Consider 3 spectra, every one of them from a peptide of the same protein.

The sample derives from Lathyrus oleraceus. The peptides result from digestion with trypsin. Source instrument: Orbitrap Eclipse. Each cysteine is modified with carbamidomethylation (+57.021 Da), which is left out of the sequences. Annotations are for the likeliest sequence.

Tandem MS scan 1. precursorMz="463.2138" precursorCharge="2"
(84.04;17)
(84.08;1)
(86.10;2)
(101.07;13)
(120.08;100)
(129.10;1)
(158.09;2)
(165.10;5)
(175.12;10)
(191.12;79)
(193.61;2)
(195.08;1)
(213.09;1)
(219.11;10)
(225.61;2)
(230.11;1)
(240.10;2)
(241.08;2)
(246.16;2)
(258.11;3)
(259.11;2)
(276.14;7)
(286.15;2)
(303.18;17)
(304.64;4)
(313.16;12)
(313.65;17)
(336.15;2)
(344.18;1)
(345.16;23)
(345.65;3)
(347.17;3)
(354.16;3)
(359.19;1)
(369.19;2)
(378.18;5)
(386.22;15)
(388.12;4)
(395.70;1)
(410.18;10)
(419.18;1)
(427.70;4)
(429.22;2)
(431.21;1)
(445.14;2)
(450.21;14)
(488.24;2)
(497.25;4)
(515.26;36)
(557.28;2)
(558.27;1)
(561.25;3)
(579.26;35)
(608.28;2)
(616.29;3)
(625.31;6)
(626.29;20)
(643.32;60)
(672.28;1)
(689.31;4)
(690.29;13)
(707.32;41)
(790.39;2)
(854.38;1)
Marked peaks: y1 +R (175.12); y2 +A (246.16); y3 +G (303.18); y4 +M(ox) (450.21); y4 2+ (225.61); y5 +E (579.26); y6 +Q (707.32); y6 2+ (354.16); y7 +F (854.38); y7 2+ (427.70); b2 +AF (219.11); b3 +Q (347.17); y1-NH3 (158.09); y3-NH3 (286.15); y4-CH4SO (386.22); y4-CH4SO 2+ (193.61); y5-CH4SO (515.26); y5-H2O (561.25); y6-CH4SO (643.32); y6-H2O (689.31); y6-NH3 (690.29); y6-H2O 2+ (345.16); y6-NH3 2+ (345.65); y7-CH4SO (790.39); y7-CH4SO 2+ (395.70); y7-NH3 2+ (419.18); a2 (191.12); internal QE-CO (230.11); internal QE-H2O (240.10); internal QE (258.11); internal FQ (276.14); Imm-E-H2O (84.04); Imm-Q (101.07); Imm-F (120.08)
Likeliest peptide: AFQEM(ox)GAR
Estimated confidence: 0.99

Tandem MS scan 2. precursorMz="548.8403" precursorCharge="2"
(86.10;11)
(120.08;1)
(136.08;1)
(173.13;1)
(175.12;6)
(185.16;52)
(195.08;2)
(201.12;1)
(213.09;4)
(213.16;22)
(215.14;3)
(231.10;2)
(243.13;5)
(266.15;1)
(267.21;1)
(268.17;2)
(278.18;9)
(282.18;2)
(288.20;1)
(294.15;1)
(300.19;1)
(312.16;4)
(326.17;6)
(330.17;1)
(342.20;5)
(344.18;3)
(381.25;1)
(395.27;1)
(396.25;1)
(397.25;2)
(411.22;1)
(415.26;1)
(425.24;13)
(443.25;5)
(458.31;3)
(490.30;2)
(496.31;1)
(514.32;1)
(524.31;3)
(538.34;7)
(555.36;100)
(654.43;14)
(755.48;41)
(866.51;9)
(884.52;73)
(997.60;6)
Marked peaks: y1 +R (175.12); y2 +L (288.20); y4 +GL (458.31); y5 +P (555.36); y5 2+ (278.18); y6 +V (654.43); y7 +T (755.48); y8 +E (884.52); y9 +L (997.60); b2 +VL (213.16); b3 +E (342.20); b4 +T (443.25); y5-NH3 (538.34); y8-H2O (866.51); y9-H2O 2+ (490.30); b4-H2O (425.24); b5-H2O (524.31); a2 (185.16); a4 (415.26); internal TV-CO (173.13); internal TV (201.12); internal ET-H2O (213.09); internal LE-CO (215.14); internal ET (231.10); internal LE (243.13); internal PGL (268.17); internal ETV-H2O (312.16); internal LET-H2O (326.17); internal ETV (330.17); internal LET (344.18); internal PGLL (381.25); Imm-L/I (86.10)
Likeliest peptide: VLETVPGLLR
Estimated confidence: 0.99

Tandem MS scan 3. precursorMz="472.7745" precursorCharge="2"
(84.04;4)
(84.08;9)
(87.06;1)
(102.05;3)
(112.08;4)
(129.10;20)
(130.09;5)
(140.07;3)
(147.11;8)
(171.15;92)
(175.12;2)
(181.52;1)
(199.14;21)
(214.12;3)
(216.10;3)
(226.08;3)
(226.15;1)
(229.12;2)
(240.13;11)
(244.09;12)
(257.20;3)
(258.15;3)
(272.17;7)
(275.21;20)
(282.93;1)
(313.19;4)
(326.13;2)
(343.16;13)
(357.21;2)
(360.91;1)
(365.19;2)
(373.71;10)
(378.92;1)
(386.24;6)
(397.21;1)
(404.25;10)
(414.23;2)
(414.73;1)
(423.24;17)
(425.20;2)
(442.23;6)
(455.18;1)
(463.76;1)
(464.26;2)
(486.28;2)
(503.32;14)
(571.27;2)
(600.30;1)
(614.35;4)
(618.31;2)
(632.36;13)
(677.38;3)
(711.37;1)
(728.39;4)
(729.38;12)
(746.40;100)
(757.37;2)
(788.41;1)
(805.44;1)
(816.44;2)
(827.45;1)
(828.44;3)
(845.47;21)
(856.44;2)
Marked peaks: y1 +K (147.11); y2 +K (275.21); y3 +E (404.25); y4 +V (503.32); y5 +E (632.36); y6 +N (746.40); y6 2+ (373.71); y7 +V (845.47); y7 2+ (423.24); b2 +VV (199.14); b3 +N (313.19); b4 +E (442.23); y1-H2O (129.10); y1-NH3 (130.09); y2-H2O (257.20); y3-H2O (386.24); y5-H2O (614.35); y6-H2O (728.39); y6-NH3 (729.38); y6-NH3 2+ (365.19); y7-NH3 (828.44); y7-H2O 2+ (414.23); y7-NH3 2+ (414.73); b4-NH3 (425.20); a2 (171.15); prec-NH3 2+ (464.26); internal VN (214.12); internal NE-CO (216.10); internal NE-H2O (226.08); internal EV (229.12); internal EK-H2O (240.13); internal NE (244.09); internal EK (258.15); internal VNE (343.16); internal VEK (357.21); Imm-E-H2O (84.04); Imm-K-NH3 (84.08); Imm-N (87.06); Imm-E (102.05)
Likeliest peptide: VVNEVEKK
Estimated confidence: 0.99

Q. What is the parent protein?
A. Inactive ATP-dependent zinc metalloprotease FTSHI 5 (KIW84_063900, A0A9D4WB26, Pisum sativum).

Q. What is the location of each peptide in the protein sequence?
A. VLETVPGLLR (132-141), VVNEVEKK (223-230), AFQEMGAR (712-719).

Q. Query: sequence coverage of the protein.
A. Coverage: 26 of 1222 residues, 2%.